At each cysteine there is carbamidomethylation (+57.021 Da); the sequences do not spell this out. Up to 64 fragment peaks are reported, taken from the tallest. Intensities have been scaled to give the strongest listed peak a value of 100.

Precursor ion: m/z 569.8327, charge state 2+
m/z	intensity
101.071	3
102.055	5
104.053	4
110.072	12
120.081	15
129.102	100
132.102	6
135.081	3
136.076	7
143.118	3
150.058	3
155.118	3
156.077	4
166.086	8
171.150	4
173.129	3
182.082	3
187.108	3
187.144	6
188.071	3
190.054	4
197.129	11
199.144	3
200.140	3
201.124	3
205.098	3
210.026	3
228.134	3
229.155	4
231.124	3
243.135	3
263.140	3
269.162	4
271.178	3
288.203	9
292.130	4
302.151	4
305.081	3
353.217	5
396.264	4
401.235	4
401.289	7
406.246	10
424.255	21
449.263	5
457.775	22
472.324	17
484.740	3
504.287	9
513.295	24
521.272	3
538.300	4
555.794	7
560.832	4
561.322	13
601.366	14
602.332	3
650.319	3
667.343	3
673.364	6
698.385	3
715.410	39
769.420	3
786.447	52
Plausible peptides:
* [Gln->pyro-Glu]-QLKANEALRL	almost certain
Molecular formula: C50H87N15O15
Calculated monoisotopic mass: 1137.6506 Da
Precursor error: +0.2 ppm
Bonds covered: 8 of 9
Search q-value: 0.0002
Protein match: Plectin (PLEC, Q15149)
Residues: 1772-1781
Protein's organism: Homo sapiens
Residues the ladder does not order: Q1-L2
Fragment annotation: 786.447 -> y7+, 715.410 -> y6+, 457.775 -> y8++, 424.255 -> b4+, 472.324 -> y4+, 601.366 -> y5+, 561.322 -> precursor-NH3++, 197.129 -> a2+, 406.246 -> b4-H2O+, 288.203 -> y2+, 504.287 -> b9++, 401.289 -> y3+, 132.102 -> y1+, 353.217 -> b3+, 102.055 -> Imm-E, 449.263 -> y8-NH3++, 560.832 -> precursor-H2O++, 396.264 -> a4+, 538.300 -> b5+, 101.071 -> Imm-Q, 200.140 -> int KA, 698.385 -> y6-NH3+, 271.178 -> y2-NH3+, 769.420 -> y7-NH3+, 650.319 -> b6-NH3+, 521.272 -> b5-NH3+, 667.343 -> b6+

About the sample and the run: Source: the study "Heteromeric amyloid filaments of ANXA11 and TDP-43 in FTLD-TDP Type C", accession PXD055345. Sample species: Homo sapiens. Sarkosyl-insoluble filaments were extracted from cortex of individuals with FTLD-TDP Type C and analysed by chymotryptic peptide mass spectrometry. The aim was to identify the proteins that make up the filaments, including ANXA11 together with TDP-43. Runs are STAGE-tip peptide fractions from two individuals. Recorded for this sample: material: prefrontal cortex, sarkosyl-insoluble filament extract; clinical group: FTLD-TDP type C; extract: sarkosyl-insoluble, chymotrypsin digest; fraction: 3. The protease here was chymotrypsin. How were the spectra acquired? On Q Exactive Plus, using HCD.